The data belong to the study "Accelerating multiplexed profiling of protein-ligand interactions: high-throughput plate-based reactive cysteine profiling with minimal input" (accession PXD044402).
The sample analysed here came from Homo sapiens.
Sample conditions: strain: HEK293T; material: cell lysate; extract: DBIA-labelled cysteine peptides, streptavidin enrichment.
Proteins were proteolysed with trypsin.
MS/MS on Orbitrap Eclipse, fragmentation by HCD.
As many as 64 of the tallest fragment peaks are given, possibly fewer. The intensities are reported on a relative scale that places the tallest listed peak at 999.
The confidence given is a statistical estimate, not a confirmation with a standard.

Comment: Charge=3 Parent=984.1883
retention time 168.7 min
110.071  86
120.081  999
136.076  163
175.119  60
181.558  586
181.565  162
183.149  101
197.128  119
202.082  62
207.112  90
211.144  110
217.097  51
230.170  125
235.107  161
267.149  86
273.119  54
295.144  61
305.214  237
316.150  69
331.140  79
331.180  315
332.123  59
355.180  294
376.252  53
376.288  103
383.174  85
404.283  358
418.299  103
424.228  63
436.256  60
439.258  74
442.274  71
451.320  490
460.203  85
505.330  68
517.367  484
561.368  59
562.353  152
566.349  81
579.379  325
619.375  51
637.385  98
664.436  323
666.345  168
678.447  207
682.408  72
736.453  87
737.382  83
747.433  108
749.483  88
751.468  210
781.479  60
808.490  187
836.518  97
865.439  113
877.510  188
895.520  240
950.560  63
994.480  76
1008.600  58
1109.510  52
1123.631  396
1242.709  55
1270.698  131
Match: [TMTpro]-VIFSGSLDFFSDSFFNSAVQK[TMTpro] - 0.99
Modified residues: a TMTpro tag on the N-terminus and a TMTpro tag on K21
Error: +0.7 ppm
Explained intensity: 61%
Cleavages seen: 15 of 20
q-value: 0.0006
Protein: Dolichyl-diphosphooligosaccharide--protein glycosyltransferase 48 kDa subunit (DDOST, P39656)
Location: 255-275
Residues the ladder does not order: F10-F15
Annotation: 451.320 y1, 579.379 y2, 678.447 y3, 749.483 y4, 836.518 y5, 950.560 y6, 404.283 b1, 517.367 b2, 664.436 b3, 751.468 b4, 808.490 b5, 895.520 b6, 1008.600 b7, 1123.631 b8, 1270.698 b9, 561.368 y2-H2O, 562.353 y2-NH3, 877.510 b6-H2O, 376.288 a1, 1242.709 a9, 202.082 int(NS), 207.112 int(FS-CO), 217.097 int(FS-H2O), 235.107 int(FS), 267.149 int(FF-CO), 273.119 int(NSA), 295.144 int(FF), 316.150 int(SLD), 120.081 Imm-F, 305.214 cleaved tag